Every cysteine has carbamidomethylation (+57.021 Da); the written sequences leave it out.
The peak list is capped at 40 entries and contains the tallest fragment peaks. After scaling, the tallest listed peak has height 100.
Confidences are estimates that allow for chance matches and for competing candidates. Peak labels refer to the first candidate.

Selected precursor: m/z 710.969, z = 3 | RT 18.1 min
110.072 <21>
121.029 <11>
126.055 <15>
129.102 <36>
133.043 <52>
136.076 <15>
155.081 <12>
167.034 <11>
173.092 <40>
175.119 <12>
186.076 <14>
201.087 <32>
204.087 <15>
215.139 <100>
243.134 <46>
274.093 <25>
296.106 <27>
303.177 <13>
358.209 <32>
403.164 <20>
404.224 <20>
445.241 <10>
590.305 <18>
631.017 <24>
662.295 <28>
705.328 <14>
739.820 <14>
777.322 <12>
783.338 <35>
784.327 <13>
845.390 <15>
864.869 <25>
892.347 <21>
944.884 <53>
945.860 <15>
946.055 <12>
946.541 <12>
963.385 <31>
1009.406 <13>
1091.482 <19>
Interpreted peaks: y3 +PNK at 358.209, y4 +S at 445.241, y6 +GC at 662.295, y7 +D at 777.322, y8 +D at 892.347, y9 +A at 963.385, y10 +K at 1091.482, y13^2 +CVQ at 739.820, y14^2 +S at 783.338, y15^2 +Y at 864.869, y16^2 +C at 944.884, y17^2 +E at 1009.406, b2 +LE at 243.134, b3 +C at 403.164, y1-18 at 129.102, a2 at 215.139, immonium C(cam) at 133.043, immonium Y at 136.076
Candidate sequences: {"LECYSCVQKADDGCSPNK": "high, 99%"}
Modifications: only the fixed ones; Formula: C85H135N25O33S3; Theoretical neutral mass: 2129.8816 Da; From protein: Ly6/PLAUR domain-containing protein 3 (LYPD3, O95274); Protein positions: 31-48; Taxon: Homo sapiens; Observed mass: 2129.885 Da; Order not fixed by the main ion series: C6-Q8, G13-C14, P16-K18
Another precursor seems to contribute: AETTCHCQCAGM[Oxidation]DWTGAR (3+, m/z 709.94): y1 at 175.119, b2 at 201.087, y3 at 303.177, y4 at 404.224, y5 at 590.305, y6 at 705.328

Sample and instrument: In terms of species, the sample is from Homo sapiens. Experimental condition: material: urine; clinical group: healthy; extract: protein fraction (ultrafiltration retentate, digested); fraction: fraction 6; method: LC-MS/MS, Q Exactive. Fragmentation technique: HCD.